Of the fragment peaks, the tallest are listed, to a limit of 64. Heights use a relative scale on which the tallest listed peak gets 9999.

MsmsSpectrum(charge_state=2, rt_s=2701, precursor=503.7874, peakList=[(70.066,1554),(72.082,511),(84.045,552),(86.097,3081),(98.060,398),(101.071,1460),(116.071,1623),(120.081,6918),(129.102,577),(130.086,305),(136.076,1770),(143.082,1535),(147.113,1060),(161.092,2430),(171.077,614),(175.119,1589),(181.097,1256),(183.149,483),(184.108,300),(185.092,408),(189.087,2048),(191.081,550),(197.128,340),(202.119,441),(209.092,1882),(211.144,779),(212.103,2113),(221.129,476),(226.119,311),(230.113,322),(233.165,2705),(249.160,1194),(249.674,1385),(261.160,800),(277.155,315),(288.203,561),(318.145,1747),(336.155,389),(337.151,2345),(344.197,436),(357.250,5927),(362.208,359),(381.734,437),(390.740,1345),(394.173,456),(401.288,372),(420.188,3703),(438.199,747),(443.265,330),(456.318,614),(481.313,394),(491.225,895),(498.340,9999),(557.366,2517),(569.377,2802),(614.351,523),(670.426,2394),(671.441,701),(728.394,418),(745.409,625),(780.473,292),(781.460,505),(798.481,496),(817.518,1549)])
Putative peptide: (-17.03)-QPQTAPLLR 99%
Formula: C45H75N13O13
Calculated monoisotopic mass: 1005.5607 Da
Mass error: -0.5 ppm
Order taken from the database: Q1-P2
Annotation:
| m/z | ion |
|---|---|
| 70.066 | immonium P |
| 84.045 | a1+ |
| 86.097 | immonium L/I |
| 101.071 | immonium Q |
| 175.119 | y1+ |
| 181.097 | a2+ |
| 183.149 | int PL-CO |
| 191.081 | b2-H2O+ |
| 202.119 | int QT-CO |
| 209.092 | b2+ |
| 211.144 | int PL |
| 212.103 | int QT-H2O |
| 226.119 | int PQ |
| 230.113 | int QT |
| 249.674 | y4++ |
| 288.203 | y2+ |
| 337.151 | b3+ |
| 390.740 | y7-H2O++ |
| 401.288 | y3+ |
| 420.188 | b4-H2O+ |
| 438.199 | b4+ |
| 481.313 | y4-NH3+ |
| 491.225 | b5-H2O+ |
| 498.340 | y4+ |
| 569.377 | y5+ |
| 670.426 | y6+ |
| 780.473 | y7-H2O+ |
| 781.460 | y7-NH3+ |
| 798.481 | y7+ |

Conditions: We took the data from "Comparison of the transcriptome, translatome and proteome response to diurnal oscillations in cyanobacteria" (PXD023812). Organism: Synechocystis sp. PCC 6803 substr. GT-I. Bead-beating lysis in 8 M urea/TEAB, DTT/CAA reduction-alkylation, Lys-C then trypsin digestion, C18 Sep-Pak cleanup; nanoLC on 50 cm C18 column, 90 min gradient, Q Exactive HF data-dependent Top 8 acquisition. Proteolytic enzyme: trypsin. Instrument used: Q Exactive HF. Fragmentation used: HCD.